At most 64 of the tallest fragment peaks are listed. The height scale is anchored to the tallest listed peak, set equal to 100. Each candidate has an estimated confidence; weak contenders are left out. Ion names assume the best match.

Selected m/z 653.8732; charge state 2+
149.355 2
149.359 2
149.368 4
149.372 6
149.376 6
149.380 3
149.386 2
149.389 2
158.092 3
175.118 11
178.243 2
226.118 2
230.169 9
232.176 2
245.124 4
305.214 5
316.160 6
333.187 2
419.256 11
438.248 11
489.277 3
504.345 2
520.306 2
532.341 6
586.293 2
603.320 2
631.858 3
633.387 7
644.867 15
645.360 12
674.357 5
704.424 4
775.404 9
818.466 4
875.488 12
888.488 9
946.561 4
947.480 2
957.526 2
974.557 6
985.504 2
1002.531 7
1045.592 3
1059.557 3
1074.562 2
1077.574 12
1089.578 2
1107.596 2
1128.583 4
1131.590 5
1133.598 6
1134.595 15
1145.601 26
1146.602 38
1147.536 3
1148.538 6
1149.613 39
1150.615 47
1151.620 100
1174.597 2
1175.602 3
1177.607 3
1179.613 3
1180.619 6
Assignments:
175.118	y1 +R
333.187	y3 +AS
489.277	y5 +GV
603.320	y6 +N
674.357	y7 +A
775.404	y8 +T
888.488	y9 +L
419.256	b1 +[TMTpro]-N
532.341	b2 +L
633.387	b3 +T
704.424	b4 +A
818.466	b5 +N
875.488	b6 +G
974.557	b7 +V
1045.592	b8 +A
158.092	y1-NH3
245.124	y2-NH3
316.160	y3-NH3
586.293	y6-NH3
957.526	b7-NH3
504.345	a2
946.561	a7
644.867	prec-H2O 2+
645.360	prec-NH3 2+
305.214	whole tag
Putative IDs:
1) [TMTpro]-NLTANGVASR - 0.99
Molecular formula: C48[13C]7H96N16[15N]2O18 | Mass error: -0.5 ppm | Explained intensity: 27% | Bond coverage: 9 of 9 | From protein: Exportin-4 (XPO4, Q9C0E2) | Position in protein: 449-458 | Observed mass: 1305.732 Da | Residues the ladder does not order: none

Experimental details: Sample origin: Homo sapiens. Proteins were cut into peptides with trypsin. Spectra were acquired by HCD fragmentation; the instrument was Orbitrap Fusion Lumos.